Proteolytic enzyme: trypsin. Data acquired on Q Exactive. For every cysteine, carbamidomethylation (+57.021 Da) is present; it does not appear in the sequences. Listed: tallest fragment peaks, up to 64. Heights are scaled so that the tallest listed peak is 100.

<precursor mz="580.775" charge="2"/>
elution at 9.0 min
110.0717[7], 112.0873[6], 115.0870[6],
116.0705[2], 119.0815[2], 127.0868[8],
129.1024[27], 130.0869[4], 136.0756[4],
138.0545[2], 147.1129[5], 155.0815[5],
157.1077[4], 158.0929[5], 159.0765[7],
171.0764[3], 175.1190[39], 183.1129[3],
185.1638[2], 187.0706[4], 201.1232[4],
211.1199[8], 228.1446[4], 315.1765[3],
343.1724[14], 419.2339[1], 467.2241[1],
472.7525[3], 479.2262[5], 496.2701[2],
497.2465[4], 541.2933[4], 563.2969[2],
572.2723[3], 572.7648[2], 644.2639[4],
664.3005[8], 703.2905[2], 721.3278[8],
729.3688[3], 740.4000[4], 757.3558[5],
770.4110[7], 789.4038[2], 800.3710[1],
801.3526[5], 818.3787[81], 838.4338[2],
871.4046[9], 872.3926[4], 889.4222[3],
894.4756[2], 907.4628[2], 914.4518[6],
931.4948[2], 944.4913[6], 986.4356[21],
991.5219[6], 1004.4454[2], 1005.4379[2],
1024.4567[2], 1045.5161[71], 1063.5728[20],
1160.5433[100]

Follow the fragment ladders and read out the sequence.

The precursor m/z of 580.775 at charge 2+ translates to a neutral mass of 1159.535 Da.

Stepping through the y ions from the C-terminus, beginning from water plus a proton (19.018):
y1 175.1190: +156.1012 = R
y ion 664.3005: +489.1815 = an unresolved gap
y ion 721.3278: +57.0273 = G
y ion 818.3787: +97.0509 = P
y ion 1045.5161: +227.1374 = tentatively A + R, or L/I + N, or Q + V, order unknown
Step from the last y ion to MH+: 115.03 = D

b series, read from the N-terminus, starting from a proton (1.007):
b ion 187.0706: +186.0633 = tentatively W, or A + D, or E + G, order unknown
b ion 343.1724: +156.1018 = R
b ion 497.2465: +154.0741 = tentatively G + P, order unknown
b ion 757.3558: +260.1093 = tentatively L/I + M(+15.99), or P + Y, order unknown
b ion 871.4046: +114.0488 = N
b ion 986.4356: +115.0310 = D
Final b -> MH+ less water: 156.10 = R

Between the cleavages of b 187.0706 and y 1045.5161, by the precursor mass: 71.04 = A

Combined: DARPG(260.1093 Da)NDR. These steps give only the mass of each gap.

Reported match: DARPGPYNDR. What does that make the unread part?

260.1093 Da is PY, whose residues add up to 260.116.
Total: 1159.537 Da calculated, 1159.535 Da from the precursor.

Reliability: almost certain, 99%
Peak identities: 112.09 is Imm-R-NH3, 127.09 is int. PG-CO, 136.08 is Imm-Y, 155.08 is int. PG, 157.11 is y1-H2O, 158.09 is y1-NH3, 159.08 is a2, 175.12 is y1, 187.07 is b2, 228.14 is int. AR, 315.18 is a3, 343.17 is b3, 479.23 is y8-NH3++, 497.25 is b5, 644.26 is int. PGPYND, 664.30 is y5, 721.33 is y6, 729.37 is a7, 757.36 is b7, 800.37 is y7-H2O, 801.35 is y7-NH3, 818.38 is y7, 871.40 is b8, 986.44 is b9, 1045.52 is y9, 1160.54 is prec